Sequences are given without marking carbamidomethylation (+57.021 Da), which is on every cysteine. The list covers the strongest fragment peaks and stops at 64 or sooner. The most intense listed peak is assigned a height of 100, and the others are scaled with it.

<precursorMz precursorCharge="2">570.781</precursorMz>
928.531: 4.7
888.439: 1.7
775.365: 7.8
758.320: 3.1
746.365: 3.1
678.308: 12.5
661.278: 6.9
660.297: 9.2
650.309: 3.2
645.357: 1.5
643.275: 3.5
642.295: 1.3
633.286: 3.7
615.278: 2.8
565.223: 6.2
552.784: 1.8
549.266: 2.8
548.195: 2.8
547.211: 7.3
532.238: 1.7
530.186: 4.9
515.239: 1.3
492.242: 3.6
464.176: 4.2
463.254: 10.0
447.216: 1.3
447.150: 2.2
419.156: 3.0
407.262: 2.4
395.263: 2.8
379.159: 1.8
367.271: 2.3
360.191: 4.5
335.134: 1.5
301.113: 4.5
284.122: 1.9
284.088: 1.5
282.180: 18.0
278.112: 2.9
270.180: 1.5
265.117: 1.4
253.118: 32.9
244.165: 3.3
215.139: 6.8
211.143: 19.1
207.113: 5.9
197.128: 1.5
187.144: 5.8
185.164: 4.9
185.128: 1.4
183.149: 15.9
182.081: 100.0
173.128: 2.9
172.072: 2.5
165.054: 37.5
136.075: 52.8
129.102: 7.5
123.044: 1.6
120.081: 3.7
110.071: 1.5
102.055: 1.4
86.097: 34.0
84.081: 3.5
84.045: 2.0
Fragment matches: immonium E-H2O = 84.05, immonium L/I = 86.10, immonium E = 102.06, immonium Y = 136.08, internal-NG = 172.07, y1 = 182.08, internal-PL-CO = 183.15, internal-LA = 185.13, a2 = 187.14, b2-H2O = 197.13, internal-PL = 211.14, b2 = 215.14, y2 = 253.12, internal-TY = 265.12, internal-YN = 278.11, internal-PLA = 282.18, internal-GEP = 284.12, internal-NGE = 301.11, internal-YNG = 335.13, b3-H2O = 360.19, internal-TYN = 379.16, y4 = 463.25, internal-YNGE = 464.18, b4 = 492.24, b5-NH3 = 532.24, b5 = 549.27, a6 = 650.31, b6-H2O = 660.30, b6-NH3 = 661.28, b6 = 678.31, b7 = 775.37, b8 = 888.44
ID: ITYNGEPLAY
Assignment confidence: near certain, 99%
Mods: none | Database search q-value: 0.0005 | Source protein: Beta-hexosaminidase (SMACR_04610, A0A8S9A4X4) | Position in protein: 46-55 | Species: Sordaria macrospora | Cleavage: one end was not made by the enzyme | Order not shown by the fragments: I1-T2, Y3-N4

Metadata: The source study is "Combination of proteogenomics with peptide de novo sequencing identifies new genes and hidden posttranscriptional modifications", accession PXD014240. Taxonomy: Sordaria macrospora. The sample: strain: R19027 (wild type); genotype: wild type; genome: PRJNA391581; material: mycelium; time: 7 days; medium: BMM liquid medium; method: trypsin digestion, pH 8. Proteins were cut into peptides with trypsin.